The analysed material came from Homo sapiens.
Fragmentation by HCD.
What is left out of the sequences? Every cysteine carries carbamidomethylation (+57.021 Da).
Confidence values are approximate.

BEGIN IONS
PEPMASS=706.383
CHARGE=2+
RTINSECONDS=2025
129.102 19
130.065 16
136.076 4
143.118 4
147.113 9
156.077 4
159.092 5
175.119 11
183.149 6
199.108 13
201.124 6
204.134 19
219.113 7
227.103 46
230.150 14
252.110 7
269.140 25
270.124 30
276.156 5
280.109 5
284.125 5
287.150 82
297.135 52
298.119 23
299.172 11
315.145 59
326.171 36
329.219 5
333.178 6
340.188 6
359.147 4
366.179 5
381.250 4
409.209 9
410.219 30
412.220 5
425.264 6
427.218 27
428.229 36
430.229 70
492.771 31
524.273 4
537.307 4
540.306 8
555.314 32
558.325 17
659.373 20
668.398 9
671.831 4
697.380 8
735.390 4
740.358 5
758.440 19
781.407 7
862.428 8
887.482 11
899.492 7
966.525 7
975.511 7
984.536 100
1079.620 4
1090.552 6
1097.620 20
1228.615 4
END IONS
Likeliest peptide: QWLPEVTKPEGK, 0.99
Modified residues: none; Intensity explained: 77%; Cleavages seen: 10 of 11; Protein match: Histone-binding protein RBBP7 (RBBP7, Q16576)
Ions assigned: 129.102 -> y1-H2O; 147.113 -> y1; 159.092 -> Imm-W; 199.108 -> internal-PE-CO; 201.124 -> internal-VT; 204.134 -> y2; 227.103 -> internal-PE; 230.150 -> internal-TK; 284.125 -> internal-PEG; 287.150 -> a2; 297.135 -> b2-H2O; 298.119 -> b2-NH3; 315.145 -> b2; 326.171 -> internal-PEV; 329.219 -> internal-VTK; 333.178 -> y3; 340.188 -> internal-LPE; 410.219 -> b3-H2O; 412.220 -> y4-H2O; 427.218 -> internal-PEVT; 428.229 -> b3; 430.229 -> y4; 492.771 -> y9(2+); 555.314 -> internal-PEVTK; 558.325 -> y5; 659.373 -> y6; 697.380 -> precursor-H2O(2+); 758.440 -> y7; 887.482 -> y8; 966.525 -> y9-H2O; 984.536 -> y9; 1097.620 -> y10